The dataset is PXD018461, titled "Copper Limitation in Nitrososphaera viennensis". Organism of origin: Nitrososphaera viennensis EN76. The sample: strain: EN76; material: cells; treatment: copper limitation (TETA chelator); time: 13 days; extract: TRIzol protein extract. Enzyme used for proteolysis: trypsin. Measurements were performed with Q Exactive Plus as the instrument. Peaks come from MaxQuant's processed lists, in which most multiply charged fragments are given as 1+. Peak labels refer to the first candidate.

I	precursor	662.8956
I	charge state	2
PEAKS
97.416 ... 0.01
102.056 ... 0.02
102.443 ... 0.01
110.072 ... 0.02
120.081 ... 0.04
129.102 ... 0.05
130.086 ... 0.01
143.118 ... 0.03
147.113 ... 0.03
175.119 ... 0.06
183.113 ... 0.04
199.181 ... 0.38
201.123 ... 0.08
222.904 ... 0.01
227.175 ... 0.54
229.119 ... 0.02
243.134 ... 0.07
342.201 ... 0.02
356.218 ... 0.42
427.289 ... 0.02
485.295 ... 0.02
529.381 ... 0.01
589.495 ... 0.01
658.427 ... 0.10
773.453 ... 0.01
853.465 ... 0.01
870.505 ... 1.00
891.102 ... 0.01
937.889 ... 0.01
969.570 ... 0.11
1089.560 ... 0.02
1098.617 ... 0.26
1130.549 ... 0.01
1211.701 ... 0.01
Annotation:
102.056  Imm-E
175.119  y_1
199.181  a_2
201.123  internal EV-CO
227.175  b_2
229.119  internal EV
243.134  internal LE
342.201  internal LEV
356.218  b_3
485.295  y_8^2+
529.381  y_4
658.427  y_5
773.453  y_6
870.505  y_7
969.570  y_8
1098.617  y_9
1211.701  y_10
Leading candidate: LLEVPDELLKR (near certain, 99%)
PTMs: none; Formula: C60H105N15O18; Calculated mass: 1323.7762 Da; Error: +0.3 ppm; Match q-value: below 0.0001; Protein: GMP synthase [glutamine-hydrolyzing] (guaA, A0A060HM86); Residues whose order the peaks leave open: L8-K10